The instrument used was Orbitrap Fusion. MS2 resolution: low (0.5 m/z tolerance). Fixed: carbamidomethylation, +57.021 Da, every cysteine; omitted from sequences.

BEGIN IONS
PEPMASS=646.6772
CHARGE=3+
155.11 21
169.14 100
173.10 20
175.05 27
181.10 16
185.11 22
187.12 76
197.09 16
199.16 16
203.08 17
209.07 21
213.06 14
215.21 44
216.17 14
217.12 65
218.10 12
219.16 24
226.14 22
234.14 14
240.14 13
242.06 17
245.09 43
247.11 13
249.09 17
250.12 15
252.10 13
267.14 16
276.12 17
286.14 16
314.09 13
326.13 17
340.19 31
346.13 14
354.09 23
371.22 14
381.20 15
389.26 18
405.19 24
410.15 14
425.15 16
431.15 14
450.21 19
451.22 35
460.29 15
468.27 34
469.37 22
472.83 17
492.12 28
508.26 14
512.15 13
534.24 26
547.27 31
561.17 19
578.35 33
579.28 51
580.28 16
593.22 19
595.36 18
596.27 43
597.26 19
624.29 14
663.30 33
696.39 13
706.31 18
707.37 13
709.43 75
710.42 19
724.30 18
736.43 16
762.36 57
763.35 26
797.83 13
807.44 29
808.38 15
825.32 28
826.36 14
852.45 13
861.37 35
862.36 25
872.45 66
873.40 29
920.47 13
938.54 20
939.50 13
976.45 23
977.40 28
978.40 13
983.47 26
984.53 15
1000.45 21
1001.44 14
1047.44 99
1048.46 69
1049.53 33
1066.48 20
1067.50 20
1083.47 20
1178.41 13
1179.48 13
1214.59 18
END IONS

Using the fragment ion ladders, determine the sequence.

The precursor m/z of 646.6772 at charge 3+ translates to a neutral mass of 1937.010 Da.

y ions: C-terminus first, starting mass water plus a proton (19.018):
y(n) 155.11: +136.09 = a gap of unknown composition
y(n) 226.14: +71.03 = A
y(n) 340.19: +114.05 = N
y(n) 468.27: +128.08 = K/Q
y(n) 596.27: +128.00 = K/Q
y(n) 709.43: +113.16 = L/I
y(n) 872.45: +163.02 = Y
y(n) 1000.45: +128.00 = K/Q
y(n) 1214.59: +214.14 = perhaps D + V, or L/I + T (order unknown)
Last y ion to whole peptide (MH+): 723.43 = a gap of unknown composition

b series, N-terminal residue first, counted from a proton (1.007):
b2 215.21: +214.20 = perhaps D + V, or L/I + T (order unknown)
b(n) 595.36: +380.15 = a gap of unknown composition
b(n) 724.30: +128.94 = E
b(n) 825.32: +101.02 = T
b(n) 938.54: +113.22 = L/I
b(n) 1066.48: +127.94 = K/Q

Combined: [gap 214.20][gap 380.15]ETL(K/Q)YL(K/Q)(K/Q)NA[gap 136.09]. These steps give only the mass of each gap. Read L as L or I.

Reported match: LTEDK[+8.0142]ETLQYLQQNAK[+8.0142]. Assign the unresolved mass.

Gap 214.20 -> LT (214.132)
Gap 380.15 -> EDK[+8.0142] (380.179)
Gap 136.09 -> K[+8.0142] (136.109)
Calculated mass 1937.008 Da; observed 1937.010 Da.

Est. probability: 99%
What each peak is: 155.11 (y1), 187.12 (a2), 197.09 (b2-H2O), 215.21 (b2), 226.14 (y2), 326.13 (b3-H2O), 340.19 (y3), 431.15 (a4), 450.21 (y4-H2O), 451.22 (y4-NH3), 468.27 (y4), 578.35 (y5-H2O or b5-NH3), 579.28 (y5-NH3), 580.28 (y5-NH3 isotope), 595.36 (b5), 596.27 (y5), 597.26 (y5 isotope), 696.39 (a6), 706.31 (b6-H2O), 709.43 (y6), 710.42 (y6 isotope), 724.30 (b6), 797.83 (y13 2+), 825.32 (b7), 826.36 (b7 isotope), 872.45 (y7), 873.40 (y7 isotope), 920.47 (b8-H2O), 938.54 (b8), 939.50 (b8 isotope), 1000.45 (y8), 1001.44 (y8 isotope), 1066.48 (b9), 1214.59 (y10)